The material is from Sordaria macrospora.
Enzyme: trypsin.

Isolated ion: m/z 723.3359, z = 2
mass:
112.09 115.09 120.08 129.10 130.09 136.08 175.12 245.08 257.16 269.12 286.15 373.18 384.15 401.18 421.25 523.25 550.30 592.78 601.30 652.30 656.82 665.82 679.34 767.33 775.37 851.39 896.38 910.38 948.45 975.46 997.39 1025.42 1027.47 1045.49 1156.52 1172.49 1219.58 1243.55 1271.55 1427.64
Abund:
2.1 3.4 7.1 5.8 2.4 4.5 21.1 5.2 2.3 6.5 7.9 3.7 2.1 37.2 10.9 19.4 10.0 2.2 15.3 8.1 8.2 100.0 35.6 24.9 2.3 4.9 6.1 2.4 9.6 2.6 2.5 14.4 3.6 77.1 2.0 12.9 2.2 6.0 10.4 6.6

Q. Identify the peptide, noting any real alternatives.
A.
- DERPPGDEEFVR (confident)

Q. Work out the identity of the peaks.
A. 112.09: Imm-R-NH3 | 120.08: Imm-F | 175.12: y1 | 245.08: b2 | 257.16: y2-NH3 | 286.15: internal ER | 373.18: a3 | 384.15: b3-NH3 | 401.18: b3 | 421.25: y3 | 523.25: y9²⁺ | 550.30: y4 | 592.78: y10-NH3²⁺ | 601.30: y10²⁺ | 652.30: b6 | 656.82: y11-H2O²⁺ | 665.82: y11²⁺ | 679.34: y5 | 767.33: b7 | 851.39: y7 | 896.38: b8 | 948.45: y8 | 1025.42: b9 | 1045.49: y9 | 1172.49: b10 | 1243.55: a11 | 1271.55: b11

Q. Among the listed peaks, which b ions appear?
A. b2, b3, b6, b7, b8, b9, b10 and b11.

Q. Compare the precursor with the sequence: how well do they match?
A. Against the calculated m/z of 723.3364, the error is -0.7 ppm.